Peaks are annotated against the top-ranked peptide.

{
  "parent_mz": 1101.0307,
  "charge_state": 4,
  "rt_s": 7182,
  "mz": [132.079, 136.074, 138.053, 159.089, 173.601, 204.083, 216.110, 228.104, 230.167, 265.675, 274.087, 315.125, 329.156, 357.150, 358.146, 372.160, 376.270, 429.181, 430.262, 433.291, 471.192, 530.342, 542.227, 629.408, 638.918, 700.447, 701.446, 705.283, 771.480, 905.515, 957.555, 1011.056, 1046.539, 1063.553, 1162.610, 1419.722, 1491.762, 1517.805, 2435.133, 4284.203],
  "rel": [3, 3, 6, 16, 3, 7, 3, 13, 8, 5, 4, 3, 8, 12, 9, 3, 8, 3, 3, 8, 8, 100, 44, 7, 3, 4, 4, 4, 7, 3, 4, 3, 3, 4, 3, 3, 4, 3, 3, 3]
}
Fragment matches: imm(Y) at 136.074, imm(W) at 159.089, tag ion at 230.167, y3++ at 265.675, int QDA at 315.125, a3 at 329.156, b3 at 357.150, int GWN at 358.146, int WNA at 372.160, y1 at 376.270, int GWNA at 429.181, y2 at 433.291, b4 at 471.192, y3 at 530.342, b5 at 542.227, y4 at 629.408, y5 at 700.447, b6 at 705.283, y6 at 771.480, y7 at 957.555
Best match: (ac)-AGWNAYIDSLM(ox)ADGTC(cam)QDAAIVGYK(tmt)DSPSVWAAVPGK(tmt), 0.90
PTMs: acetylation on the N-terminus, oxidation on M11, carbamidomethylation on C16, a TMT 6/10/11-plex tag on K25 and a TMT 6/10/11-plex tag on K37
Chemical formula: C190[13C]8H300N46[15N]2O61S2
Intensity explained: 77%
Bond coverage: 11 of 36
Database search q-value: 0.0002
Protein: Profilin-1 (Pfn1, P62962)
Species: Mus musculus

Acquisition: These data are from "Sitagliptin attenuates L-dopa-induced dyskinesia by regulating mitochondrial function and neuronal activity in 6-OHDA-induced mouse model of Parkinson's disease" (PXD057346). The sample was taken from Mus musculus. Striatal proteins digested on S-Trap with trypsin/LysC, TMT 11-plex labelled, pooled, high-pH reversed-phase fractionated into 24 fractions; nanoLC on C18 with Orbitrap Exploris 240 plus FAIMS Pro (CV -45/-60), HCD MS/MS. Sample conditions: run type: fraction series; material: striatum; mixed conditions: vehicle + L-dopa and sitagliptin + L-dopa; fraction: fraction 05. The sample was digested using trypsin. Instrument: Orbitrap Exploris 240 (fragmentation by HCD).